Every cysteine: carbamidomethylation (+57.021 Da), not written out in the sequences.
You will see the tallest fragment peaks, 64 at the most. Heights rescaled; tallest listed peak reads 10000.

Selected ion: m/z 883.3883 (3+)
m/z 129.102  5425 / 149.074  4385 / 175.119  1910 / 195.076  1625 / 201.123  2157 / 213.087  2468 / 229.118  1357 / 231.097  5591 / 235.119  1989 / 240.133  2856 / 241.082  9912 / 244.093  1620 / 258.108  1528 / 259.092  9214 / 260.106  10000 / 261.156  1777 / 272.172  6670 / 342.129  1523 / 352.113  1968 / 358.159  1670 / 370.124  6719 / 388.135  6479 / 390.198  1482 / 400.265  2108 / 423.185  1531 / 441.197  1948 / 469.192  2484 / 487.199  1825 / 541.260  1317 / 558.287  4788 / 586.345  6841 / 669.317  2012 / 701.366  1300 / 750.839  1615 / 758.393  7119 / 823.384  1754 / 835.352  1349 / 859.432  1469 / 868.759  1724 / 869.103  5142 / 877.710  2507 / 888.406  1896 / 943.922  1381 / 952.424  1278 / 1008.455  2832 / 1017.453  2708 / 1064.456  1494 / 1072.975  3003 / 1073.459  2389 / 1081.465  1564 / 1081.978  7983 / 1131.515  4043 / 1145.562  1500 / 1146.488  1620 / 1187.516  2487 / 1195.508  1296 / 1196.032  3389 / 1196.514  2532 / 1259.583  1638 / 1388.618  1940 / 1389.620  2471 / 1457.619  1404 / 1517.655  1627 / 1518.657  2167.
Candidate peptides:
1) EEEVEEEEKEEDEEKGDWKPR (0.99)
Modifications: none; Molecular formula: C110H166N28O48; Mass error: +0.8 ppm; Share of listed intensity explained: 52%; Bonds covered: 14 of 20; Protein match: HIRA-interacting protein 3 (HIRIP3, Q9BW71); Protein's organism: Homo sapiens
Fragment matches:
mz,ion
175.119,y1
201.123,int(EV-CO)
229.118,int(EV)
231.097,a2
241.082,b2-H2O
259.092,b2
272.172,y2
358.159,int(EEV)
370.124,b3-H2O
388.135,b3
400.265,y3
469.192,b4-H2O
487.199,b4
586.345,y4
701.366,y5
750.839,y12-NH3++
758.393,y6
823.384,y13++
877.710,prec-NH3+++
943.922,y15-NH3++
952.424,y15++
1008.455,y16-NH3++
1072.975,y17-NH3++
1081.465,y17++
1195.508,y19++
1259.583,y10
1388.618,y11
1389.620,y11 iso1
1517.655,y12
1518.657,y12 iso1

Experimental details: The sample material stems from Homo sapiens. Sample details: clinical group: histologically normal; time: adult; material: B cells; extract: basic reversed-phase peptide fractionation; method: basic reversed-phase fractionation, LTQ Orbitrap Elite; fraction: 10. The digest was prepared with trypsin. The technique used to fragment the peptides was HCD.